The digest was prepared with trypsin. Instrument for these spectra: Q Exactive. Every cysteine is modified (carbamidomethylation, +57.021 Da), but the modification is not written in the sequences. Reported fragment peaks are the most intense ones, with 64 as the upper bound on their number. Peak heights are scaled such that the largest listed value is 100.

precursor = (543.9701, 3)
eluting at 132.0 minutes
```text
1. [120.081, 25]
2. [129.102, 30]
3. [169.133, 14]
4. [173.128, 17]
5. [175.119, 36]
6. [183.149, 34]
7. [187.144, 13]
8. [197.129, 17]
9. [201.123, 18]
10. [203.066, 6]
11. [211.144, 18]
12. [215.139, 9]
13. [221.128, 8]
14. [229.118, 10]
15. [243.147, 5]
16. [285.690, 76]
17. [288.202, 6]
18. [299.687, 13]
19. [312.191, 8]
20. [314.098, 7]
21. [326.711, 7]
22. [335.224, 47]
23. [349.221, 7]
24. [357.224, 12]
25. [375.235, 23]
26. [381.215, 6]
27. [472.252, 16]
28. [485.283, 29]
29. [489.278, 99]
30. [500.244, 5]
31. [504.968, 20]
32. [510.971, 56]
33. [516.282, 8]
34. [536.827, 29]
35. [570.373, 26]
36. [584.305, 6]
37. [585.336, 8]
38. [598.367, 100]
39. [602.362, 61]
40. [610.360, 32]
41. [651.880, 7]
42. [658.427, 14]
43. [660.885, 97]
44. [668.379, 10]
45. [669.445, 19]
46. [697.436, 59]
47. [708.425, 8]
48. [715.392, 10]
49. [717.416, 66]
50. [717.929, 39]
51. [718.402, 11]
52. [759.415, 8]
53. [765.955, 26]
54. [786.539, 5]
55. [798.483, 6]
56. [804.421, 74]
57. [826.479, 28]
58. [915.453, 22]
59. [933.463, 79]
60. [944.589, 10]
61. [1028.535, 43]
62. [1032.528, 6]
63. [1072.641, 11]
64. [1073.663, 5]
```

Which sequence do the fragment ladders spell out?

With a charge of 3+, the precursor at m/z 543.9701 amounts to 1628.888 Da as a neutral molecule.

The y series goes from the C-terminus, and its starting value is water plus a proton (19.018):
y1 175.119: +156.101 = R
y2 288.202: +113.083 = L/I
y3 375.235: +87.033 = S
y4 489.278: +114.043 = N
y5 602.362: +113.084 = L/I
y7 804.421: +202.059 = a gap that fits A + M, or D + S (order open)
y8 933.463: +129.042 = E
y9 1032.528: +99.065 = V
From the last y ion to the intact peptide (MH+): 597.37 = unidentified residues

The b ladder begins at 1.007 (a proton) and is read from the N-terminus:
b2 201.123: +200.116 = a gap that fits L/I + S, or T + V (order open)
b3 357.224: +156.101 = R
b4 485.283: +128.059 = Q
b5 598.367: +113.084 = L/I
b6 697.436: +99.069 = V
b7 826.479: +129.043 = E
b9 1028.535: +202.056 = a gap that fits D + S (order open)

Together the steps give [200.116]RQLVE[202.056]LNSLR, with each open stretch written as its mass. Any L could be I.

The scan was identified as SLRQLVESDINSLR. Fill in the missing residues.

SL accounts for the 200.116 gap (calc. 200.116).
SD accounts for the 202.056 gap (calc. 202.059).
Peptide mass: 1628.885 Da (calculated).

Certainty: 0.99
Annotated peaks:
- 173.128: a2
- 175.119: y1
- 201.123: b2
- 203.066: int(SD)
- 229.118: int(VE)
- 243.147: b4^2
- 288.202: y2
- 299.687: b5^2
- 349.221: b6^2
- 357.224: b3
- 375.235: y3
- 472.252: y4-NH3
- 485.283: b4
- 489.278: y4
- 570.373: a5
- 585.336: y5-NH3
- 598.367: b5
- 602.362: y5
- 697.436: b6
- 715.392: y12^2
- 798.483: a7
- 804.421: y7
- 826.479: b7
- 915.453: y8-H2O
- 933.463: y8
- 1028.535: b9
- 1032.528: y9